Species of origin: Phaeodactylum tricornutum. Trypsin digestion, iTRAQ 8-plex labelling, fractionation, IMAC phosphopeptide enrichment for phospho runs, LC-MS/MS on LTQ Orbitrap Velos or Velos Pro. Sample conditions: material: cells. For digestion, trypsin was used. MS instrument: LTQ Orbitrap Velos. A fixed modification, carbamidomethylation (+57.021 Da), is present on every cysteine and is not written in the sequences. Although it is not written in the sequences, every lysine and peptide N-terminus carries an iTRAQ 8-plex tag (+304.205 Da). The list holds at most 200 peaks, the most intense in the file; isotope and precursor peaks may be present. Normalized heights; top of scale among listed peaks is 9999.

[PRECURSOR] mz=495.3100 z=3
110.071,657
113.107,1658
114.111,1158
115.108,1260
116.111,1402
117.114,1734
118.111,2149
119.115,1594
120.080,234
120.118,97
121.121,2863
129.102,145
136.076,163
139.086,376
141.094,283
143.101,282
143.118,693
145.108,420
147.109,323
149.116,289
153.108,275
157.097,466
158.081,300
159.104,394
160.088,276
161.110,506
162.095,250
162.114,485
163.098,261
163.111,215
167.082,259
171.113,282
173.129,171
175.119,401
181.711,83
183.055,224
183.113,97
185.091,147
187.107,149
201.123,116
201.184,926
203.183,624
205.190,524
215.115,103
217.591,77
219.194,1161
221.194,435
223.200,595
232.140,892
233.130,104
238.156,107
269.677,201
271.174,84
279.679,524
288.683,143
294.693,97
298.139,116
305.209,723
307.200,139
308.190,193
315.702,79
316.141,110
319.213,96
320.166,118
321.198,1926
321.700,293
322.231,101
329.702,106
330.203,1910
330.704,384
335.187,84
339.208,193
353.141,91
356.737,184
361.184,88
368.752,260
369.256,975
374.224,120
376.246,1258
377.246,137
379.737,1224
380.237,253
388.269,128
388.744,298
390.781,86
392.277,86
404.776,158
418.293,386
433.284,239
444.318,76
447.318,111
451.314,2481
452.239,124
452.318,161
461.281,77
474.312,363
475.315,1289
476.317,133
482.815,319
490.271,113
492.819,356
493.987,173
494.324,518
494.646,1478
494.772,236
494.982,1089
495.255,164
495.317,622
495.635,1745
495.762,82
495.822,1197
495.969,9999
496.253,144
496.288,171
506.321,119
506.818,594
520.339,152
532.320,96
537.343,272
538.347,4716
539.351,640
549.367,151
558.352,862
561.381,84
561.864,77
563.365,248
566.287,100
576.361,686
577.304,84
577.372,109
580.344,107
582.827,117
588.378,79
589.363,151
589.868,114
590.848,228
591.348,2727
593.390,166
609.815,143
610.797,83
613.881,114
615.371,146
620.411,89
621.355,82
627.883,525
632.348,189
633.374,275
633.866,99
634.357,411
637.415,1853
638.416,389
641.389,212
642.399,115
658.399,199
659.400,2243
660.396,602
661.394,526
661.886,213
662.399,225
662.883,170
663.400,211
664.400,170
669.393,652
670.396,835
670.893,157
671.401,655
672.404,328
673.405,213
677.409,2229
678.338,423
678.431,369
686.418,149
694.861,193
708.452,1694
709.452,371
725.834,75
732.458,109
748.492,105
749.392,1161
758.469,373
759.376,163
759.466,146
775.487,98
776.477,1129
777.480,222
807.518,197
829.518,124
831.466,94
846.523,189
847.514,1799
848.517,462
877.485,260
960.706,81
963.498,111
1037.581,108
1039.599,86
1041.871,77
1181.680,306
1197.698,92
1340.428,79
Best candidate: AVTTVAVSK
Match confidence: 0.90
Formula: C52[13C]14H118N16[15N]2O19
Calculated monoisotopic mass: 1482.9231 Da
Matched intensity: 39%
Protein: Diphosphomevalonate decarboxylase (PTTT1_LOCUS6093, A0A8J9SP24)
Location: 52-60
Precursor neutral mass: 1482.908 Da
Stretches of unproven order: none
Annotated peaks: y2 (538.347), reporter ion (121.121), y1 (451.314), b4-H2O (659.400), b4 (677.409), reporter ion (118.111), y3 (637.415), b6 (847.514), reporter ion (117.114), y4 (708.452), reporter ion (113.107), reporter ion (119.115), reporter ion (116.111), b2 (475.315), reporter ion (115.108), b1 (376.246), reporter ion (114.111), b5 (776.477), b3-H2O (558.352), cleaved tag (305.209), b3 (576.361), y2 isotope (539.351), b6 isotope (848.517), y3 isotope (638.416), b5-H2O (758.469), y4 isotope (709.452), b5 isotope (777.480), y2^2 (269.677), y5 (807.518), y1 isotope (452.318), y2-H2O (520.339), b5-H2O isotope (759.466), b1 isotope (377.246), b2 isotope (476.317), a2 (447.318), reporter ion (120.118), y3^2 (319.213)